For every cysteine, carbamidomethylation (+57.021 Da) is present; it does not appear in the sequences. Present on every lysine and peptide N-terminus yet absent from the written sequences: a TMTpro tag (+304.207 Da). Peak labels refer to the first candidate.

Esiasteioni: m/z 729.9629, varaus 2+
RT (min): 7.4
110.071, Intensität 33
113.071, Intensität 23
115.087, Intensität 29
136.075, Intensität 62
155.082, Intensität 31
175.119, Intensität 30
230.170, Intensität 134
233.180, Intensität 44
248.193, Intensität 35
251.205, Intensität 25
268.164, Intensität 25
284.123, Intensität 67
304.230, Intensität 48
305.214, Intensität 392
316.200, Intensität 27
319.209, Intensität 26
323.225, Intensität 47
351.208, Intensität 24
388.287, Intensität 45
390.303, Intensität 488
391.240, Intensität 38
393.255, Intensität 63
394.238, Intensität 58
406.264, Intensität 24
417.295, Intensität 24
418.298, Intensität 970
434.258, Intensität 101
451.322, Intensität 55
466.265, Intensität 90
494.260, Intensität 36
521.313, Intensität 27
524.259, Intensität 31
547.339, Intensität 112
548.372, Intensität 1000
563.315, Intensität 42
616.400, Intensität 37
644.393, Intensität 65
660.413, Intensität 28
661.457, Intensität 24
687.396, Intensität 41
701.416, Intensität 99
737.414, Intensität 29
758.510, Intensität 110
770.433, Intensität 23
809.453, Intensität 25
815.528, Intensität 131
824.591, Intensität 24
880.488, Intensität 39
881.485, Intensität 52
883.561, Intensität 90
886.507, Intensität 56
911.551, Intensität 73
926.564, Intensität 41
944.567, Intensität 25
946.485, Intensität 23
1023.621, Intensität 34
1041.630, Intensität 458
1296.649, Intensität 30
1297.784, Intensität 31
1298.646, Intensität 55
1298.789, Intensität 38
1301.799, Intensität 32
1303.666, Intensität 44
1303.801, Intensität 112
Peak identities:
451.32: y(1) +K
548.37: y(2) +P
661.46: y(3) +L
758.51: y(4) +P
815.53: y(5) +G
944.57: y(6) +E
1041.63: y(7) +P
521.31: y(7)++
418.30: b(1) +L
644.39: b(3) +PE
701.42: b(4) +G
911.55: b(6) +PL
926.56: y(6)-H2O
1023.62: y(7)-H2O
390.30: a(1)
616.40: a(3)
883.56: a(6)
155.08: int(GP)
268.16: int(GPL)
284.12: int(PEG)
494.26: int(PEGPL)
305.21: whole tag
Sequence: LPEGPLPK - very strong
Formula: C56[13C]14H117N11[15N]4O17
Monoisotopic mass: 1457.9103 Da
Precursor mass error: +0.7 ppm
Explained intensity: 69%
Residues whose order the peaks leave open: none

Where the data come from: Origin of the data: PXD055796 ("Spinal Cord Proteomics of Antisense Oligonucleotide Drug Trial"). The sample is from Homo sapiens. Sample conditions: run type: fraction series; material: spinal cord tissue; extract: high-pH reversed-phase peptide fraction; fraction: 05. The digestion used trypsin. Tandem mass spectra were obtained on Orbitrap Astral by means of HCD fragmentation.